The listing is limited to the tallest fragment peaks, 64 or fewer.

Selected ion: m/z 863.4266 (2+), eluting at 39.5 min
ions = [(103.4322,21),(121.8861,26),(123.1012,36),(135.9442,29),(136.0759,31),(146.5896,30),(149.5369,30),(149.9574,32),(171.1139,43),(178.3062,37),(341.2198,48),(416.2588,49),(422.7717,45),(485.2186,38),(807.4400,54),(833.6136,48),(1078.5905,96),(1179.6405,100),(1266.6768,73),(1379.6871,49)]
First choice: VAEC[+57.0215]STGTLDYILQR
Estimated probability: 0.90
Calculated monoisotopic mass: 1724.8403 Da; Mass error: -1.0 ppm; Matched intensity: 49%; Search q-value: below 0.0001; Protein's organism: Homo sapiens
Peak annotations: 136.08 [imm(Y)]; 171.11 [b2]; 416.26 [y3]; 807.44 [y6]; 1078.59 [y9]; 1179.64 [y10]; 1266.68 [y11]

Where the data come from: The sample under study is from Homo sapiens. Sample conditions: strain: HEK293T; material: cell lysate immunoprecipitate; genotype: Flag-DCLK1 overexpression; extract: co-immunoprecipitation. Proteins were digested with trypsin. MS instrument: Q Exactive Plus | fragmentation: HCD.